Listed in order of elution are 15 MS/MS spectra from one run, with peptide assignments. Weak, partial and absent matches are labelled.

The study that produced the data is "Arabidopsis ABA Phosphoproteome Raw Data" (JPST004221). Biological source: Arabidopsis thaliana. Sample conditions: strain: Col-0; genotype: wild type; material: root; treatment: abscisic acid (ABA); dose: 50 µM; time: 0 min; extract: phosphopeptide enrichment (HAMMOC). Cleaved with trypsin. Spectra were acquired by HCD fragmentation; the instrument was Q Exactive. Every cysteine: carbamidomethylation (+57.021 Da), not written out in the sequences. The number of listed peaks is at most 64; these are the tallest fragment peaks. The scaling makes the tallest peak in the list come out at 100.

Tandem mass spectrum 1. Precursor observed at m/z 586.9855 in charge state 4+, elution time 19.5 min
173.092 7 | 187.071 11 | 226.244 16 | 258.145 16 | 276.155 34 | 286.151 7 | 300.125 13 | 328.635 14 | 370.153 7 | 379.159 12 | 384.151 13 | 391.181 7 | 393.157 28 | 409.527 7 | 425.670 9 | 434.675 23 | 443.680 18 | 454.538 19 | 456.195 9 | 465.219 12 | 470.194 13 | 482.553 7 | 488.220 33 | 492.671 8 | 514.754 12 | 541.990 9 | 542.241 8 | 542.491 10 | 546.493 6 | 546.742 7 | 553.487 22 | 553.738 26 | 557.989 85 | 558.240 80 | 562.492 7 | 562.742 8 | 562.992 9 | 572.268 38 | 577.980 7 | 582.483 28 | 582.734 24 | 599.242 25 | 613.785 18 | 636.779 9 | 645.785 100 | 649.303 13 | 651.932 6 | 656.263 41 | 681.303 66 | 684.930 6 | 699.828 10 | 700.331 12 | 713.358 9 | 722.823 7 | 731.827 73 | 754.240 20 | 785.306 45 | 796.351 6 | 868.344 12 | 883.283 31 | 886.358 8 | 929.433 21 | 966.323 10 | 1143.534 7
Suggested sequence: REES[+79.9663]DGETAM[+15.9949]DVSEGHKDEK (99%)
Explained intensity: 69% | Measured neutral mass: 2343.913 Da
What each peak is: y11 2+ 645.785, y13 2+ 731.827, y12 2+ 681.303, b7-H3PO4 785.306, b6-H3PO4 656.263, y10 2+ 572.268, y2 276.155, y13 3+ 488.220, b7 883.283, precursor-H2O 4+ 582.483, b7-H3PO4 2+ 393.157, b5-H3PO4 599.242, precursor-NH3 4+ 582.734, y8 929.433, b6 754.240, y12 3+ 454.538, y11-CH4SO 2+ 613.785, b8-H3PO4 2+ 443.680, y2-H2O 258.145, b6-H3PO4 2+ 328.635, y12-CH4SO 2+ 649.303, b5-H3PO4 2+ 300.125, y8 2+ 465.219, y9 2+ 514.754, y13-CH4SO 2+ isotope 700.331, internal GE 187.071, y13-CH4SO 2+ 699.828, b8-H2O 966.323, precursor-H3PO4 4+ 2nd isotope 562.992, y6 713.358, y11-H2O 2+ 636.779, b8 2+ 492.671, b8-H3PO4 886.358, precursor-H3PO4 4+ isotope 562.742, precursor-H3PO4 4+ 562.492, internal TA 173.092, b2 286.151, y13-H2O 2+ 722.823, y10 1143.534, y3 391.181, y14 2+ 796.351

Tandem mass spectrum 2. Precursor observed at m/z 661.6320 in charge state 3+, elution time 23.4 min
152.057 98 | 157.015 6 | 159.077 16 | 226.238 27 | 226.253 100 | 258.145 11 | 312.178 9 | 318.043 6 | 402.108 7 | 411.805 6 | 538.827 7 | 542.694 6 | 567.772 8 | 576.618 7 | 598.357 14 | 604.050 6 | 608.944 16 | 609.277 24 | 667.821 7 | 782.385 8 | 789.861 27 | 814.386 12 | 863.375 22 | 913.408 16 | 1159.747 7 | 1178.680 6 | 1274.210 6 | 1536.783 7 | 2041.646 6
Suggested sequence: SAVM[+15.9949]DEPETNKS[+79.9663]PPKEK (85%)
Explained intensity: 30% | Measured neutral mass: 1981.874 Da
What each peak is: y13 2+ 789.861, y15 3+ isotope 609.277, y14 2+ 863.375, y15 3+ 608.944, b2 159.077, y5 598.357, y14-H3PO4 2+ 814.386, b3 258.145, y11 2+ 667.821

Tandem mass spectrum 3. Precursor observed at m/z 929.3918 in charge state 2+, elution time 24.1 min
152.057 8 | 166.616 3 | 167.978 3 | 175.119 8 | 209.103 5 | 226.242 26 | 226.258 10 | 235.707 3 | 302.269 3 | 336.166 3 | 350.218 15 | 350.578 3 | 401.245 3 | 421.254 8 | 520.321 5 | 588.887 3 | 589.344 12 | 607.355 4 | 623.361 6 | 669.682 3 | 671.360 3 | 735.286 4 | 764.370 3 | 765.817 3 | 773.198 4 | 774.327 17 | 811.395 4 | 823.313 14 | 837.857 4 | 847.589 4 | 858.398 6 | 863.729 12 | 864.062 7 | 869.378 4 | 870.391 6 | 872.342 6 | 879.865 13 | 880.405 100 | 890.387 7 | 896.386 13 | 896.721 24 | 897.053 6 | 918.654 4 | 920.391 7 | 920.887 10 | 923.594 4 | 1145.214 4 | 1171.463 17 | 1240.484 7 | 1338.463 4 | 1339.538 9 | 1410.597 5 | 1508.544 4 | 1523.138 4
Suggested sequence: IVHAVS[+79.9663]PSDHSNDEDR (90%); or IVHAVSPS[+79.9663]DHSNDEDR (10%)
Too few site-determining ions to place the modification firmly.
Explained intensity: 54% | Measured neutral mass: 1856.769 Da
What each peak is under the best match: precursor-H3PO4 2+ 880.405, y14-H3PO4 2+ 774.327, y10 1171.463, b3 350.218, y14 2+ 823.313, b6-H3PO4 589.344, precursor-NH3 2+ 920.887, y12-H3PO4 1339.538, b4 421.254, y1 175.119, precursor-H2O 2+ 920.391, y11-H3PO4 1240.484, y7 872.342, b5 520.321, internal HA 209.103, y13-H3PO4 1410.597, y6 735.286, y11 1338.463, y13 1508.544

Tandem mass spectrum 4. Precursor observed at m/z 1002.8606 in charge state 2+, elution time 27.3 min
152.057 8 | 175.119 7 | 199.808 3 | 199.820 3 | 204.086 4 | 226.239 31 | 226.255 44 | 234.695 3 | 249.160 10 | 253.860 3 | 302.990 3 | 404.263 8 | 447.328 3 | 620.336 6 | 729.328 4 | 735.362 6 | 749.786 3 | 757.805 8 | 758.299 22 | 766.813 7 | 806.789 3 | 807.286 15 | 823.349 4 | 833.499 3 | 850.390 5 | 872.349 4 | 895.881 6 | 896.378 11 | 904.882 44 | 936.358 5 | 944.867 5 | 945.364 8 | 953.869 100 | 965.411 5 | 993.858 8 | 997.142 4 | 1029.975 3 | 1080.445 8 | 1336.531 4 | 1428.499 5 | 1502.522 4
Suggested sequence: YLQS[+79.9663]GS[+79.9663]EDDDDTDTKR (95%)
Explained intensity: 39% | Measured neutral mass: 2003.707 Da
What each peak is: precursor-H3PO4 2+ 953.869, a2 249.160, precursor-H2O 2+ 993.858, y3 404.263, y9 1080.445, y1 175.119, y6 735.362, y5 620.336, y7 850.390, y8 965.411, y15-H3PO4 2+ 872.349, y13-H3PO4 1502.522

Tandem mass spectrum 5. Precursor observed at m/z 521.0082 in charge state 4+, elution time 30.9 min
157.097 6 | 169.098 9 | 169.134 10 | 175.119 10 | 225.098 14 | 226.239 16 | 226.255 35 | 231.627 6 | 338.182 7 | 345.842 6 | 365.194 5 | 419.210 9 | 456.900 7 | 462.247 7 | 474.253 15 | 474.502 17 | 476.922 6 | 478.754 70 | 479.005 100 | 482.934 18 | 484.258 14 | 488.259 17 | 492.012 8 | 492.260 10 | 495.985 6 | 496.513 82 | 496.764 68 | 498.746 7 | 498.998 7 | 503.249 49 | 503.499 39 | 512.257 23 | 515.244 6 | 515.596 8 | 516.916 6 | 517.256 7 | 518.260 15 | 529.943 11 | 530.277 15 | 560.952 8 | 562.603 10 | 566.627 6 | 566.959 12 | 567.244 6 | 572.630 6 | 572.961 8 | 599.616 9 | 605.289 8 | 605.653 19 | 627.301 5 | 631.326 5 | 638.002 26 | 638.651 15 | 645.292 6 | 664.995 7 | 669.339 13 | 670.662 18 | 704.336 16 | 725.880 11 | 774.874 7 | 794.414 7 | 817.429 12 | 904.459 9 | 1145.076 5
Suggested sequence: APVQHLSSKPTHS[+79.9663]FTHAR (95%); or APVQHLSSKPT[+79.9663]HSFTHAR (5%)
Too few site-determining ions to place the modification firmly.
Explained intensity: 39% | Measured neutral mass: 2080.004 Da
What each peak is under the best match: precursor-H3PO4 4+ 496.513, precursor-H3PO4 4+ isotope 496.764, y17 4+ 503.249, y17 4+ isotope 503.499, y17 3+ 670.662, y9-H3PO4 2+ 518.260, y4 484.258, y12-H3PO4 2+ 669.339, y13-H3PO4 2+ 725.880, y1 175.119, y14 3+ 562.603, y7-H3PO4 2+ 419.210, b2 169.098, y15 3+ 605.289, internal HLS 338.182, y14-H3PO4 2+ 794.414, y13 2+ 774.874, internal PVQH 462.247, y9 2+ 567.244, y13 3+ 516.916, internal VQH 365.194, y5 631.326

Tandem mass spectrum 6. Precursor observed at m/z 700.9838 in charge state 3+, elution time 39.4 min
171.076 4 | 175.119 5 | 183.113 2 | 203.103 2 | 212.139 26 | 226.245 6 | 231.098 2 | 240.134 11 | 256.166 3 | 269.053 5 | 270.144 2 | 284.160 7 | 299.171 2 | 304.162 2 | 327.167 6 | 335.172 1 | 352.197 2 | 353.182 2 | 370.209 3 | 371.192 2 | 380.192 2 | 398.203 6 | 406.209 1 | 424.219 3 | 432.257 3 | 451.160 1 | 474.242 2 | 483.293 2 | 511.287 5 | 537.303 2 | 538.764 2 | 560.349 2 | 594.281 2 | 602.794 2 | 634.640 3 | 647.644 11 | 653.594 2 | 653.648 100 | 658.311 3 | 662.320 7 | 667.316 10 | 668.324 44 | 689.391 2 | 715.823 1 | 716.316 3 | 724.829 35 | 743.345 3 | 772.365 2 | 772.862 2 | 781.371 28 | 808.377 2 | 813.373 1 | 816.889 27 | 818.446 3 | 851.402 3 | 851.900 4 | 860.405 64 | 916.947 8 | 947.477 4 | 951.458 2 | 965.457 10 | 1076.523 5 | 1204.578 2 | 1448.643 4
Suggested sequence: TS[+79.9663]LSAIDEQEEEEKKER (95%)
Explained intensity: 56% | Measured neutral mass: 2099.930 Da
What each peak is: y14 2+ 860.405, precursor-H3PO4 3+ 668.324, y11 2+ 724.829, y12 2+ 781.371, y13 2+ 816.889, y10 2+ 667.316, y15 2+ 916.947, b3-H3PO4 284.160, y8 1076.523, b2 269.053, y1 175.119, b2-H3PO4 171.076, y7 947.477, y11 1448.643, y14-NH3 2+ 851.900, y10-H2O 2+ 658.311, y14-H2O 2+ 851.402, y3 432.257, y11-NH3 2+ 716.316, y4 560.349, y9 2+ 602.794, y5 689.391, y16-H3PO4 2+ 951.458, y7 2+ 474.242, y12-NH3 2+ 772.862, y8 2+ 538.764, y9 1204.578, y9-NH3 2+ 594.281, y2 304.162, y12-H2O 2+ 772.365, b4-H3PO4 371.192, y13-NH3 2+ 808.377, b4-H2O 451.160, y11-H2O 2+ 715.823

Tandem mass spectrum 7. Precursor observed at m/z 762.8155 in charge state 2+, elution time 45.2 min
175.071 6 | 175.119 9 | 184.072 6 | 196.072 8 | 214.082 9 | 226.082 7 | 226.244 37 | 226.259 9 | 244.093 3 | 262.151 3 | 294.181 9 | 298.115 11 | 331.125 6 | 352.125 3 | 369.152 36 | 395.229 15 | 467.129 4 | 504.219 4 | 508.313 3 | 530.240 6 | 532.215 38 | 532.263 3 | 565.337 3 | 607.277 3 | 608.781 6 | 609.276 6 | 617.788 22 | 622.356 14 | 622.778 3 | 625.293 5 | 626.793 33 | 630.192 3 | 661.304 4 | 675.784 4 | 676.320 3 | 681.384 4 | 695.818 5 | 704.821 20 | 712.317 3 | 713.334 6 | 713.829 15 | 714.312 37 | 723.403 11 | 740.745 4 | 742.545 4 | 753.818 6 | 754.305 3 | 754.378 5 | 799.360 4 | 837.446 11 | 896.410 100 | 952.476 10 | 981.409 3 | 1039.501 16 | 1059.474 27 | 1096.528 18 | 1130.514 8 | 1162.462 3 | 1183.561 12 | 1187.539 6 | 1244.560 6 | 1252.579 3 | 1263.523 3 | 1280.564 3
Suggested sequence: SSS[+79.9663]SGSDNTGGITFK (70%); or SSSS[+79.9663]GSDNTGGITFK (30%)
Too few site-determining ions to place the modification firmly.
Measured neutral mass: 1523.616 Da
What each peak is under the best match: y13-H3PO4 2+ 626.793, y11 1096.528, y10 1039.501, y3 395.229, precursor-H3PO4 2+ 713.829, y6 622.356, y12 1183.561, y7 723.403, y8 837.446, y9 952.476, y2 294.181, b2 175.071, b4-H3PO4 331.125, y13 2+ 675.784, y5 565.337, y13-H3PO4 1252.579, y4 508.313, precursor-NH3 2+ 754.305, b3-H3PO4 244.093

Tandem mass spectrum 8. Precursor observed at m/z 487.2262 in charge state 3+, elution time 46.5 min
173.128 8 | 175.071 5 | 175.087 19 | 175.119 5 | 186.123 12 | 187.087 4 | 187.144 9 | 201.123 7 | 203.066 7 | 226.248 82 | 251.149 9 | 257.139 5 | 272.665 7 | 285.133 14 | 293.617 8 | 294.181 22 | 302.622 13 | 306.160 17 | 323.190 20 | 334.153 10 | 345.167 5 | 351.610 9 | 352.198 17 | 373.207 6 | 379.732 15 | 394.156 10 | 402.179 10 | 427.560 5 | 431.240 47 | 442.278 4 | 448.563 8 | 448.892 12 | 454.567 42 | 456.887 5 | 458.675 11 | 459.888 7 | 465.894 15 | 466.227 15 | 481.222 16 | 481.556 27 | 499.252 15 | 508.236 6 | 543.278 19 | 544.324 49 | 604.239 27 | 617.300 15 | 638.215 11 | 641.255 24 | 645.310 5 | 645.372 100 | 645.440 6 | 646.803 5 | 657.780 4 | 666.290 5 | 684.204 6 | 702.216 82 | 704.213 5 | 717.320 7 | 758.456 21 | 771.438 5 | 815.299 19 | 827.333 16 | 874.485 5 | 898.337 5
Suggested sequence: KGS[+79.9663]M[+15.9949]SDITIHFK (75%); or KGSM[+15.9949]S[+79.9663]DITIHFK (25%)
Too few site-determining ions to place the modification firmly.
Measured neutral mass: 1458.657 Da
What each peak is under the best match: y5 645.372, b6 702.216, y4 544.324, y3 431.240, precursor-H3PO4 3+ 454.567, precursor-NH3 3+ 481.556, b6-H3PO4 604.239, y2 294.181, y6 758.456, y5 2+ 323.190, b7 815.299, internal TIH 352.198, precursor-H2O 3+ 481.222, b9-H3PO4 2+ 466.227, y11-H3PO4 2+ 617.300, precursor-CH4SO 3+ 465.894, y6 2+ 379.732, internal HF 285.133, b6-H3PO4 2+ 302.622, b2 186.123, b6-CH4SO 638.215, b8 2+ 458.675, b4-H3PO4 402.179, internal IH 251.149, b6 2+ 351.610, y4 2+ 272.665, b7-H3PO4 717.320, internal SD 203.066, b6-H2O 684.204, y11 2+ 666.290, internal SD-CO 175.071, internal HF-CO 257.139, b8-H2O 898.337, y11-NH3 2+ 657.780

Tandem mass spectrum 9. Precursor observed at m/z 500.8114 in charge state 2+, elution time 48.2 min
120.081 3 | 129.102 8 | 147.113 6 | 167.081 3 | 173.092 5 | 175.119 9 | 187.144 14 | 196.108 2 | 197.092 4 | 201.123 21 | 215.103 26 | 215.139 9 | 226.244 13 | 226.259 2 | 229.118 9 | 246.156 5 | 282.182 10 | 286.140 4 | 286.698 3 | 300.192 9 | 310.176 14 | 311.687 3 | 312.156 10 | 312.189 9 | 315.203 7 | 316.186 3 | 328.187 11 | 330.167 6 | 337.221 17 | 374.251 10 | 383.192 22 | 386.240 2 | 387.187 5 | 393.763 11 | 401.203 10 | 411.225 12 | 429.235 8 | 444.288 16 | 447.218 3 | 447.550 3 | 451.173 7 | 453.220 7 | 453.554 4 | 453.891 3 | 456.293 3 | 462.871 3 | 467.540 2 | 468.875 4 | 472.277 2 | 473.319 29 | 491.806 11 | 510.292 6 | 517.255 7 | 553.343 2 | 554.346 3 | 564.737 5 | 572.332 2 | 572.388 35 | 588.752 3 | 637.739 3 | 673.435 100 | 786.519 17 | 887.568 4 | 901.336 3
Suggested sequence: [+42.0106]-ATITVVKAR (99%)
Explained intensity: 67% | Measured neutral mass: 999.608 Da
What each peak is: y6 673.435, y5 572.388, y4 473.319, b2 215.103, internal TV 201.123, y7 786.519, y6 2+ 337.221, y8 2+ 444.288, b3-H2O 310.176, internal TI-CO 187.144, b4-H2O 411.225, b3 328.187, y7 2+ 393.763, precursor-H2O 2+ 491.806, y3 374.251, y1 175.119, internal TI 215.139, a3 300.192, b4 429.235, b5-H2O 510.292, y2 246.156, y8 887.568, b2-H2O 197.092, y4-NH3 456.293, internal TIT 316.186, y5 2+ 286.698

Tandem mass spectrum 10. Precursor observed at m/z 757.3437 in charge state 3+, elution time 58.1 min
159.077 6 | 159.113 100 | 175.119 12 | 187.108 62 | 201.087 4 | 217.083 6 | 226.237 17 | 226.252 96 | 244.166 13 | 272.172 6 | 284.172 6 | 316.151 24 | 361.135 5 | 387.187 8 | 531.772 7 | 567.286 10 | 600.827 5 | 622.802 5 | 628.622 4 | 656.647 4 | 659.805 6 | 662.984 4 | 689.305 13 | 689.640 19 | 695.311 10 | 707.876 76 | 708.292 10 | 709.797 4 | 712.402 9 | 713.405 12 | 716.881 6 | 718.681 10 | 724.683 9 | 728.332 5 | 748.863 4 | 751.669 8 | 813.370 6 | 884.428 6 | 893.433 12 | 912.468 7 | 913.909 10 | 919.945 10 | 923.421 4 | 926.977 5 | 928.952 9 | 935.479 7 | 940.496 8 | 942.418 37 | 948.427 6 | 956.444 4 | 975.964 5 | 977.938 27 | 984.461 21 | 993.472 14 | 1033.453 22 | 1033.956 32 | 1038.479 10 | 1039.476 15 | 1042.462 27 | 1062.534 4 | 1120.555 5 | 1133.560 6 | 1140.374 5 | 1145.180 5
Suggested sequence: SVEAGSNLTS[+79.9663]PAKELHASS[+79.9663]PK (55%); or SVEAGSNLTS[+79.9663]PAKELHAS[+79.9663]SPK (20%); or SVEAGSNLT[+79.9663]SPAKELHASS[+79.9663]PK (10%)
Too few site-determining ions to place the modification firmly.
Measured neutral mass: 2269.009 Da
What each peak is under the best match: a2 159.113, b2 187.108, y17 2+ 942.418, y19-NH3 2+ 1033.956, y19 2+ 1042.462, y18 2+ 977.938, b3 316.151, y19-H2O 2+ 1033.453, y19-H3PO4 2+ 993.472, y2 244.166, y17-H3PO4 2+ 893.433, y19 3+ 695.311, y16 2+ 913.909, y18-H3PO4 2+ 928.952, precursor-H3PO4 3+ 724.683, precursor-NH3 3+ 751.669, b4 387.187, y14 2+ 813.370, internal AS 159.077, y8 948.427, y11 2+ 622.802, y20 3+ 728.332, internal EA 201.087

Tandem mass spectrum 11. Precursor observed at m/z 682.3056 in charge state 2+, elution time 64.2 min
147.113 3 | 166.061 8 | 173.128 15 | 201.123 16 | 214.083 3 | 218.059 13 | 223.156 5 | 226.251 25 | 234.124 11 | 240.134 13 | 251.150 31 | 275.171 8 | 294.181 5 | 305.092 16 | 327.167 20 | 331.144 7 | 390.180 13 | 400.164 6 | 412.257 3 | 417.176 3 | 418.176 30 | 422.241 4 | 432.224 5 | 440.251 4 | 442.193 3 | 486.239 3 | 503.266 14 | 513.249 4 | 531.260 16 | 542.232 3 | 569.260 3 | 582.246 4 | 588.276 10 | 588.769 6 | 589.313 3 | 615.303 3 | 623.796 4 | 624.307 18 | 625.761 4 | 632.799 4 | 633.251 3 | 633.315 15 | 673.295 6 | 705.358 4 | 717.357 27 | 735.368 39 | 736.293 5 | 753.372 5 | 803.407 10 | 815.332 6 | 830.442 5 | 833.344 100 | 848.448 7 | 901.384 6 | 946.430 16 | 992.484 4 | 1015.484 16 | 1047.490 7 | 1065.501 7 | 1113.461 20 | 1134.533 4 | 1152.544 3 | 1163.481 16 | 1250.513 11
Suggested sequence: LSGCLPSTSS[+79.9663]FK (45%); or LSGCLPSTS[+79.9663]SFK (25%); or LSGCLPST[+79.9663]SSFK (15%); or LSGCLPS[+79.9663]TSSFK (10%)
Too few site-determining ions to place the modification firmly.
Measured neutral mass: 1362.597 Da
What each peak is under the best match: y7 833.344, y7-H3PO4 735.368, b4 418.176, y10 1163.481, b2 201.123, y8 946.430, internal SGC 305.092, b5 531.260, precursor-H3PO4 2+ 633.315, a2 173.128, a5 503.266, b3-H2O 240.134, a4 390.180, internal GC 218.059, y11 1250.513, y10-H3PO4 1065.501, internal GCL 331.144, y8-H3PO4 848.448, precursor-H2O 2+ 673.295, y7-H2O 815.332, b4-H2O 400.164, y6 736.293, y2 294.181, y11 2+ 625.761, y10 2+ 582.246, b5-H2O 513.249, y11-H3PO4 1152.544, y1 147.113, y7 2+ 417.176

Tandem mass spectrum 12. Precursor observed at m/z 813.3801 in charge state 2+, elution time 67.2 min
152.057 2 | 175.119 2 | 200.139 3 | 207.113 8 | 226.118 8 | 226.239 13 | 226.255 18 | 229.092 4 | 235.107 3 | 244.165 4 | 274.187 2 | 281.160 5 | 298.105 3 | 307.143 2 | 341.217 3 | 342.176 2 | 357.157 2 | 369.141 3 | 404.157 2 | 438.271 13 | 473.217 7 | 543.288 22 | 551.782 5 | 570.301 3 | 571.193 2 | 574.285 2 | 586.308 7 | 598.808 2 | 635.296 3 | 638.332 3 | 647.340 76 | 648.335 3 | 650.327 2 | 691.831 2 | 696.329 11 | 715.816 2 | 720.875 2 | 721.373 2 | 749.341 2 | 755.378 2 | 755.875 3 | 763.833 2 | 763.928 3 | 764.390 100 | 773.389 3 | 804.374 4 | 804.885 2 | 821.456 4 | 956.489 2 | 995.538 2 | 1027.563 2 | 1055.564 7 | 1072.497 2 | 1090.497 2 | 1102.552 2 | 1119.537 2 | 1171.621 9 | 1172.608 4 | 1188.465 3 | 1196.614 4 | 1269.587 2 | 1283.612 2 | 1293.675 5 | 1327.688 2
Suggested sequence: SFPGGSGPIRVPS[+79.9663]CK (90%)
Explained intensity: 56% | Measured neutral mass: 1624.746 Da
What each peak is: precursor-H3PO4 2+ 764.390, y13-H3PO4 2+ 647.340, y13 2+ 696.329, a2 207.113, y4-H3PO4 473.217, b11 1055.564, y13-H3PO4 1293.675, precursor-H2O 2+ 804.374, y12-H3PO4 1196.614, b2 235.107, y11-H3PO4 2+ 570.301, y9-H3PO4 995.538, y12-H3PO4 2+ 598.808, y4 571.193, y14-H3PO4 2+ isotope 721.373, a11 1027.563, y2 307.143, b10 956.489, y14-H3PO4 2+ 720.875

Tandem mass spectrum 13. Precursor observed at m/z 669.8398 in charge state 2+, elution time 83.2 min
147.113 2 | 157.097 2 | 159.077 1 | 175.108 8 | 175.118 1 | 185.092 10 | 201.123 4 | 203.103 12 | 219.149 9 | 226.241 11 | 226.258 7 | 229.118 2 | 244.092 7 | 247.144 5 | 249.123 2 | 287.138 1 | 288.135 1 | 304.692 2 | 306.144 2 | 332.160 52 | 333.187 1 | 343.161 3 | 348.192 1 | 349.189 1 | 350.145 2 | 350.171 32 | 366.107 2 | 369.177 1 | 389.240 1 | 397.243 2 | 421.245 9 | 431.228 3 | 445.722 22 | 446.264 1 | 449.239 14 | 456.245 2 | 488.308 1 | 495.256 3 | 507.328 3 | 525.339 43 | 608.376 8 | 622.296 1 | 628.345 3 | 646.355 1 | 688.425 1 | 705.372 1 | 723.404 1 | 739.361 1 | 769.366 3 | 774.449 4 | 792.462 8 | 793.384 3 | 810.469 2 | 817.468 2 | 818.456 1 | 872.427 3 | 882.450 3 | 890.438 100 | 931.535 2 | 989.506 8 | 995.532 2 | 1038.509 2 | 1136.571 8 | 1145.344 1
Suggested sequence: TTFVPST[+79.9663]PPALK (98%)
Explained intensity: 80% | Measured neutral mass: 1337.665 Da
What each peak is: y8 890.438, b3-H2O 332.160, y5 525.339, b3 350.171, y8 2+ 445.722, b4 449.239, b2 203.103, b2-H2O 185.092, internal FV-CO 219.149, a4 421.245, a2 175.108, y10 1136.571, y6-H3PO4 608.376, y9 989.506, y8-H3PO4 792.462, internal FV 247.144, b4-H2O 431.228, y7 793.384, y9 2+ 495.256, y8-H2O 872.427, y1 147.113, internal PST[+79.9663] 366.107, internal TF 249.123, y6-H3PO4 2+ 304.692, internal TFV 348.192, y9-H3PO4 2+ 446.264

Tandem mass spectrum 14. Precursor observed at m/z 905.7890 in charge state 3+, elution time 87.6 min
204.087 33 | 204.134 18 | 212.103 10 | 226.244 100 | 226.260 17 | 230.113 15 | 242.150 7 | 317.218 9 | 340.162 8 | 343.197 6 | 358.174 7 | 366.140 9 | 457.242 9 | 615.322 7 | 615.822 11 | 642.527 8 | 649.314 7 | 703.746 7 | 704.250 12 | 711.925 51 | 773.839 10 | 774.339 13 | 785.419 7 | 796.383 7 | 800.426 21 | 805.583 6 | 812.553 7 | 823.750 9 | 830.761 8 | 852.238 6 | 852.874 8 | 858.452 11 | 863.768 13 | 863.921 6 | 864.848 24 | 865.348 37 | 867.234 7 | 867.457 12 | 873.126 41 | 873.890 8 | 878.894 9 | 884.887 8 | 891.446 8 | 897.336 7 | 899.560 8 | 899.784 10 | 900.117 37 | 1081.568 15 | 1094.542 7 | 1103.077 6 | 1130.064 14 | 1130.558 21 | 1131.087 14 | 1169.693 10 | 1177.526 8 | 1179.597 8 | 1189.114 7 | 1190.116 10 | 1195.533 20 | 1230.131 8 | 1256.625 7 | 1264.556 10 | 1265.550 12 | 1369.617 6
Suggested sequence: GATQVGTSHDATS[+79.9663]PRPSIQLNSLLGK (80%); or GATQVGTS[+79.9663]HDATSPRPSIQLNSLLGK (5%)
Too few site-determining ions to place the modification firmly.
Measured neutral mass: 2714.345 Da
What each peak is under the best match: y13 2+ 711.925, precursor-H3PO4 3+ 873.126, precursor-NH3 3+ 900.117, y21 2+ isotope 1130.558, b13-H3PO4 1195.533, y2 204.134, b3 230.113, y21 2+ 1130.064, b15 2+ isotope 774.339, y11 1169.693, b3-H2O 212.103, precursor-H2O 3+ 899.784, b15 2+ 773.839, y3 317.218, b5 457.242, b4-H2O 340.162, y22 2+ 1179.597, b4 358.174, b24 2+ 1256.625, b22-H3PO4 2+ 1094.542

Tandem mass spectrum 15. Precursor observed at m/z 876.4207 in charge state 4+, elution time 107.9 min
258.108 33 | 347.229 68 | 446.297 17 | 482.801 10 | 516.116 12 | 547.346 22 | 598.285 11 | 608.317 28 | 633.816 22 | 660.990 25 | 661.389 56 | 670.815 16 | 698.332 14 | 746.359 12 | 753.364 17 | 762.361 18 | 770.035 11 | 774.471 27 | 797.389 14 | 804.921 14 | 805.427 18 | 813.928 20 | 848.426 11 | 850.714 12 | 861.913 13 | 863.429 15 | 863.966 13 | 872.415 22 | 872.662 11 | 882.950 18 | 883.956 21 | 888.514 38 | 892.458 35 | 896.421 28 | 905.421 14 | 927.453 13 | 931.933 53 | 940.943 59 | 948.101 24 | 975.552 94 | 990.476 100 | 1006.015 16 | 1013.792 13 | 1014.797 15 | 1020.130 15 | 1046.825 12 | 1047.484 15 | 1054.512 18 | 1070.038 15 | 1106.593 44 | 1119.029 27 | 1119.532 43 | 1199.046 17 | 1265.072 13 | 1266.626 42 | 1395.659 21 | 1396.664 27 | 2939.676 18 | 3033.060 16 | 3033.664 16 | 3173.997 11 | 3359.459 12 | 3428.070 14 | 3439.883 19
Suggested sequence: SS[+79.9663]PPPEKPTAHLSLAESAVQECMSNINTVISK (60%); or SSPPPEKPTAHLS[+79.9663]LAESAVQECMSNINTVISK (25%); or SSPPPEKPT[+79.9663]AHLSLAESAVQECMSNINTVISK (10%)
Too few site-determining ions to place the modification firmly.
Measured neutral mass: 3501.654 Da
What each peak is under the best match: b19 2+ 990.476, y9 975.552, y3 347.229, b18 2+ 940.943, y6 661.389, b18-H2O 2+ 931.933, y10 1106.593, b31 3+ 1119.532, y11 1266.626, y8 888.514, internal QE 258.108, b17-H2O 2+ 896.421, y7 774.471, b21 2+ 1119.029, y12 isotope 1396.664, b26 3+ 948.101, y11 2+ 633.816, y5 547.346, y12 1395.659, y13 2+ 762.361, b20 2+ 1054.512, b22 2+ 1199.046, y4 446.297, b14-NH3 2+ 753.364, b21-H3PO4 2+ 1070.038, y12 2+ 698.332, b15 2+ 797.389, b17 2+ 905.421, b16 2+ 861.913, b21 3+ 746.359